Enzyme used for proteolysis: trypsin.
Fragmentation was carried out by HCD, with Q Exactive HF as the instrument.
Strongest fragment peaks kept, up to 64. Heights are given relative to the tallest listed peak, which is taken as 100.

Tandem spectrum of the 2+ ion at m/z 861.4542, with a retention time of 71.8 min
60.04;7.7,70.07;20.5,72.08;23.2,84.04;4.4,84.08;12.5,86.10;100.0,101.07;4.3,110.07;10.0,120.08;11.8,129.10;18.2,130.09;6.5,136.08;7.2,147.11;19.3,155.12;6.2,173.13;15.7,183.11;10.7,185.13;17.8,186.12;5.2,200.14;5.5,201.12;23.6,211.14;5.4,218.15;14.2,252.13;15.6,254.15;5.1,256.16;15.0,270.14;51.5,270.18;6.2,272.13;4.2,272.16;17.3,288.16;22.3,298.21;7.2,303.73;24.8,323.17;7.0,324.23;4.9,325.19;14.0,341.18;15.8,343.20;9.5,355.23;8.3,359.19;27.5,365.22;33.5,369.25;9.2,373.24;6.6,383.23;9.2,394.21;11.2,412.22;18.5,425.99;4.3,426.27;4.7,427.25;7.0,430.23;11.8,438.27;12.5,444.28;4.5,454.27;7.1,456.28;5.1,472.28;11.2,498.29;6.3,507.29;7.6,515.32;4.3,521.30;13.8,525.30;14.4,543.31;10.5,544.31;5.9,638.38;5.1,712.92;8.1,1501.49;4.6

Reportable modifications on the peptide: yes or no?
Nope.

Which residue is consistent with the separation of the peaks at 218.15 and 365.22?
The gap amounts to 147.07; the matching residue is phenylalanine (F) at residue mass 147.07.

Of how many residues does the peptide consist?
Number of residues: 17.

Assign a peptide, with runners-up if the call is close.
{"LSSLAALLDDSDGVFAK": "98%"}

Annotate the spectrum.
60.04 imm(S)
72.08 imm(V)
84.08 imm(K-NH3)
86.10 imm(L/I)
120.08 imm(F)
129.10 y1-H2O
130.09 y1-NH3
147.11 y1
173.13 a2
183.11 b2-H2O
185.13 LA internal
200.14 y2-H2O
201.12 b2
218.15 y2
254.15 SLA-H2O internal
256.16 LAA internal
270.14 b3-H2O
272.13 DGV internal
272.16 SLA internal
288.16 b3
298.21 ALL internal
343.20 SLAA internal
359.19 SSLA internal
365.22 y3
369.25 LAAL internal
383.23 b4-H2O
444.28 a5
454.27 b5-H2O
472.28 b5
515.32 a6
521.30 y5
525.30 b6-H2O
543.31 b6

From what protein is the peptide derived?
Uncharacterized protein (R53137_KAKDMLNK_00438, A0ABM9MQZ7), residues 116 to 132; the same sequence is also encoded elsewhere (other genes: 1).

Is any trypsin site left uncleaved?
None present.

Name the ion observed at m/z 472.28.
At m/z 472.28: b5, corresponding to the first 5 residues (LSSLA), charge 1+.